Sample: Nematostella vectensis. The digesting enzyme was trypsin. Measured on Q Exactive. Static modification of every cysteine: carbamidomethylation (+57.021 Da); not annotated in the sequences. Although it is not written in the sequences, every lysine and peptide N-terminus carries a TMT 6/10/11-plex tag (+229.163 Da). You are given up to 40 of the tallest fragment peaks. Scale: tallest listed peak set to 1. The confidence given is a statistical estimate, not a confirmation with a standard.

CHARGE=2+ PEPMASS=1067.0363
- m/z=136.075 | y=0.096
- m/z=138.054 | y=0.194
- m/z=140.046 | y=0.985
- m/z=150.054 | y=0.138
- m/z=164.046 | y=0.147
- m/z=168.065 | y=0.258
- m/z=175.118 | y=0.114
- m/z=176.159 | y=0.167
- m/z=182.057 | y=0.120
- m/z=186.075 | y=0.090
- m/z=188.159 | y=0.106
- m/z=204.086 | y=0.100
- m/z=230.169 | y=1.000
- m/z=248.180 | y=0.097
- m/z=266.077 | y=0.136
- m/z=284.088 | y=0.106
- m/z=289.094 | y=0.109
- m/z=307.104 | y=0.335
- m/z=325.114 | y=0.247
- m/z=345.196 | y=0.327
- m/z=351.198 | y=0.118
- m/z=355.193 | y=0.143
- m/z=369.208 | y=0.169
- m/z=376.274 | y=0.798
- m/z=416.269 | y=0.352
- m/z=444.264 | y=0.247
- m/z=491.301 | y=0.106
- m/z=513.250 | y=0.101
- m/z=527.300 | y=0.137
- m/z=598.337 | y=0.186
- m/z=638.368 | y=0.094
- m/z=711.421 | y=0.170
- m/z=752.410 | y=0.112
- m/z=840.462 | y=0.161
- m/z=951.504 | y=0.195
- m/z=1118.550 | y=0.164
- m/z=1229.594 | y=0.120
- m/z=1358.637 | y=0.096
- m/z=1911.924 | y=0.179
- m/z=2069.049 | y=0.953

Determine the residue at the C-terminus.
K, lysine.

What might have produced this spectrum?
  DVM[Oxidation]ALEYDQANFDK: 0.99

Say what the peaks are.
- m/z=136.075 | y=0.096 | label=imm. Y
- m/z=138.054 | y=0.194 | label=none
- m/z=140.046 | y=0.985 | label=none
- m/z=150.054 | y=0.138 | label=none
- m/z=164.046 | y=0.147 | label=none
- m/z=168.065 | y=0.258 | label=none
- m/z=175.118 | y=0.114 | label=none
- m/z=176.159 | y=0.167 | label=none
- m/z=182.057 | y=0.120 | label=none
- m/z=186.075 | y=0.090 | label=none
- m/z=188.159 | y=0.106 | label=none
- m/z=204.086 | y=0.100 | label=none
- m/z=230.169 | y=1.000 | label=whole tag
- m/z=248.180 | y=0.097 | label=none
- m/z=266.077 | y=0.136 | label=none
- m/z=284.088 | y=0.106 | label=none
- m/z=289.094 | y=0.109 | label=none
- m/z=307.104 | y=0.335 | label=none
- m/z=325.114 | y=0.247 | label=none
- m/z=345.196 | y=0.327 | label=b1
- m/z=351.198 | y=0.118 | label=none
- m/z=355.193 | y=0.143 | label=none
- m/z=369.208 | y=0.169 | label=none
- m/z=376.274 | y=0.798 | label=y1
- m/z=416.269 | y=0.352 | label=a2
- m/z=444.264 | y=0.247 | label=b2
- m/z=491.301 | y=0.106 | label=y2
- m/z=513.250 | y=0.101 | label=none
- m/z=527.300 | y=0.137 | label=b3-CH4SO
- m/z=598.337 | y=0.186 | label=b4-CH4SO
- m/z=638.368 | y=0.094 | label=y3
- m/z=711.421 | y=0.170 | label=b5-CH4SO
- m/z=752.410 | y=0.112 | label=y4
- m/z=840.462 | y=0.161 | label=b6-CH4SO
- m/z=951.504 | y=0.195 | label=y6
- m/z=1118.550 | y=0.164 | label=b8-CH4SO
- m/z=1229.594 | y=0.120 | label=y8
- m/z=1358.637 | y=0.096 | label=y9
- m/z=1911.924 | y=0.179 | label=none
- m/z=2069.049 | y=0.953 | label=none

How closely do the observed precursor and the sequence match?
The deviation from the calculated m/z of 1067.0324 is +3.7 ppm.

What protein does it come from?
Uncharacterized protein (NEMVEDRAFT_v1g211132, A7SER3), residues 218 to 231.

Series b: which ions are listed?
b1 and b2.